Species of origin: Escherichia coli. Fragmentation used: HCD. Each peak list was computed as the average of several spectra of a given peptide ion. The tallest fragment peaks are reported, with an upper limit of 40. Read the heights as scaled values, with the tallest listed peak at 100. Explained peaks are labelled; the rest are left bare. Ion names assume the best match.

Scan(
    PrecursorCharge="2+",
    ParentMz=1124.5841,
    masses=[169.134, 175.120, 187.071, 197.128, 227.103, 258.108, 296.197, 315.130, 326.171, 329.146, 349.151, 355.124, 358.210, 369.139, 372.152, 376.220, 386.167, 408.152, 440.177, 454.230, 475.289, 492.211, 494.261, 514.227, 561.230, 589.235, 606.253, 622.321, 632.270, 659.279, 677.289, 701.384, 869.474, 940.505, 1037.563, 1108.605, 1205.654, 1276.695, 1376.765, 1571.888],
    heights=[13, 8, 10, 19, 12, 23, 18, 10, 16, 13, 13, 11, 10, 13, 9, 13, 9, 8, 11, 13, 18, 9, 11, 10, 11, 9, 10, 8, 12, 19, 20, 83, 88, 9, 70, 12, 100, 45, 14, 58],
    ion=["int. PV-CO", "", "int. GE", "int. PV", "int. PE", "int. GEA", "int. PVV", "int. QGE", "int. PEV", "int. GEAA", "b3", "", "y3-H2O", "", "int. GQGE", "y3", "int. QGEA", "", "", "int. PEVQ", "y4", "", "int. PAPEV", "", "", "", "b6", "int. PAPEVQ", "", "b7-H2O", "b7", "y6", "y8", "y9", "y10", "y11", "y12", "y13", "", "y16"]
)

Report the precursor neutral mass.
Evaluating 2 × (m/z − 1.00728) gives 2247.154 Da.

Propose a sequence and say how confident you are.
F(+15.99)GQGEAAPVVAPAPAPAPEVQTK (confidence 99%)